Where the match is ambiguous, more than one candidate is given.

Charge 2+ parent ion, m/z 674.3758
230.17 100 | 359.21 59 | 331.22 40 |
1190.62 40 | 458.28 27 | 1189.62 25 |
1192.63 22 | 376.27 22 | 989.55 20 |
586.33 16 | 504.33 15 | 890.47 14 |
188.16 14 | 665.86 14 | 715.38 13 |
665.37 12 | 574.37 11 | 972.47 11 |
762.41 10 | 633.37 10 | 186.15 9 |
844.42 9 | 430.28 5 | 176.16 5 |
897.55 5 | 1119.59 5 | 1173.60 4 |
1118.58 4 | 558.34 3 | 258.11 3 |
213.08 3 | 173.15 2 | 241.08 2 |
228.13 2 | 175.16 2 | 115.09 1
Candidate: (tmt)-EVQEEQK(tmt) [0.99]
Molecular formula: C52[13C]8H100N12[15N]2O20; Matched intensity: 72%; Cleavages seen: 6 of 6; Precursor neutral mass: 1346.737 Da
What each peak is: y1 376.27 | y2 504.33 | y3 633.37 | y4 762.41 | y5 890.47 | y6 989.55 | b1 359.21 | b2 458.28 | b3 586.33 | b4 715.38 | b5 844.42 | b6 972.47 | a1 331.22 | a2 430.28 | a3 558.34 | precursor-H2O²⁺ 665.37 | precursor-NH3²⁺ 665.86 | VQ internal 228.13 | QE internal 258.11 | tag ion 230.17

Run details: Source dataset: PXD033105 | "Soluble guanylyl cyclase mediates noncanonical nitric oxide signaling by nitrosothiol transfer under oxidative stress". Species listed for the study: Mus musculus and Rattus norvegicus. Proteins digested with trypsin, TMT 10-plex labelled, pooled, high-pH RP fractionated; biotinylated (formerly S-nitrosated) peptides enriched by avidin affinity; nano-LC C18 on Orbitrap, data-dependent CID MS/MS. Proteins were digested with trypsin. Spectra from Q Exactive HF.